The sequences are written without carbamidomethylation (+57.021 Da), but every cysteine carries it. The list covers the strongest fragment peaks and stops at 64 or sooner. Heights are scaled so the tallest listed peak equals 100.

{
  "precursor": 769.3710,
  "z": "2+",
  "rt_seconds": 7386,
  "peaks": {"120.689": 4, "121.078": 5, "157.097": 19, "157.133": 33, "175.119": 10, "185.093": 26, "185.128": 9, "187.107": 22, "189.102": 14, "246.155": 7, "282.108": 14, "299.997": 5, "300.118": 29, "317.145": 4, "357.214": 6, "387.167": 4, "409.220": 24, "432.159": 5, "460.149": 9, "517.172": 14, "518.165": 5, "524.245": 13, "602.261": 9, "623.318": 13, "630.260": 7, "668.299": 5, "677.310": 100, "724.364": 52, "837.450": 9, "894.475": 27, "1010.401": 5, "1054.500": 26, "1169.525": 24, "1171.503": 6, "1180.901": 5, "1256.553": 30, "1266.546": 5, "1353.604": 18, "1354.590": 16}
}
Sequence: ALPSDCGITVDYAR
Confidence: firm
Not ruled out: -
Elemental formula: C65H104N18O23S; Theoretical neutral mass: 1536.7242 Da; Precursor mass error: +2.1 ppm; Share of listed intensity explained: 82%; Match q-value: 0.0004; Residues the ladder does not order: A1-L2
Peak labels: {"internal PS-28": 157.097, "a2": 157.133, "y1": 175.119, "internal PS": 185.093, "b2": 185.128, "y2": 246.155, "internal PSD-18": 282.108, "internal PSD": 300.118, "y3": 409.220, "internal PSDC": 460.149, "internal PSDCG": 517.172, "y4": 524.245, "y5": 623.318, "internal PSDCGI": 630.260, "y12-18(2+)": 668.299, "y12(2+)": 677.310, "y6": 724.364, "y7": 837.450, "y8": 894.475, "y9": 1054.500, "y10": 1169.525, "y11": 1256.553, "y12": 1353.604}

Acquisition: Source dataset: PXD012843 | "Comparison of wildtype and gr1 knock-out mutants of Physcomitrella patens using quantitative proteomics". Sample source (organism): Physcomitrium patens. The sample: material: protonema; treatment: low light; mixed genotypes: wild type background (plastid roGFP2 sensor line) and gr1 knockout. The digestion used trypsin. Instrument = Q Exactive; fragmentation = HCD.